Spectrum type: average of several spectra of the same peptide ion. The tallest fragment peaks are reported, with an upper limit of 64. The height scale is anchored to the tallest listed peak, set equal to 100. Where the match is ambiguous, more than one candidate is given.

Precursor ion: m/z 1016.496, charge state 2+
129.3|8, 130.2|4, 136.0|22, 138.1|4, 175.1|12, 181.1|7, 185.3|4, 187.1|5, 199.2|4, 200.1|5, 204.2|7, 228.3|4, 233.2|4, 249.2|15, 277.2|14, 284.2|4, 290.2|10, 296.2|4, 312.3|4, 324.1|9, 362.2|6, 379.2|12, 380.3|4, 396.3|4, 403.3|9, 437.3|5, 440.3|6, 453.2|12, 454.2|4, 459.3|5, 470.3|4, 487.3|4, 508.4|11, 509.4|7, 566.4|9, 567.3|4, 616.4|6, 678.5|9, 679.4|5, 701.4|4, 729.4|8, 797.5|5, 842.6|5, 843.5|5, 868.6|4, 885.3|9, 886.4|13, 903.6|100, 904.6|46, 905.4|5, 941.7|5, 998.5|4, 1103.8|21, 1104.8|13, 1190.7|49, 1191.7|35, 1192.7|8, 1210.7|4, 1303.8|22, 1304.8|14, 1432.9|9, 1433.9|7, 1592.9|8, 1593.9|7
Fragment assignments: {"175.1": "y1", "379.2": "y3", "508.4": "y4", "678.5": "y6", "903.6": "y8", "1103.8": "y10", "1190.7": "y11", "1303.8": "y12", "1432.9": "y13", "1592.9": "y14", "277.2": "b2", "440.3": "b3", "729.4": "b5", "842.6": "b6", "362.2": "y3-NH3", "998.5": "b8-H2O", "249.2": "a2", "701.4": "a5", "136.0": "Imm-Y", "380.3": "y3 M+1", "904.6": "y8 M+1", "1104.8": "y10 M+1", "1191.7": "y11 M+1", "1304.8": "y12 M+1", "1433.9": "y13 M+1", "1593.9": "y14 M+1"}
Potential peptides:
  LYYC[Carbamidomethyl]EISSLPQGIEGFR | almost certain
Molecular formula: C92H138N22O28S
Matched intensity: 67%
Stretches of unproven order: L1-Y2, S8-L9, P10-Q11, G12-I13, G15-F16

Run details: Sample source (organism): Zea mays. Fragment ions were generated by HCD. Low-resolution MS/MS; allow 0.5 m/z on fragment masses.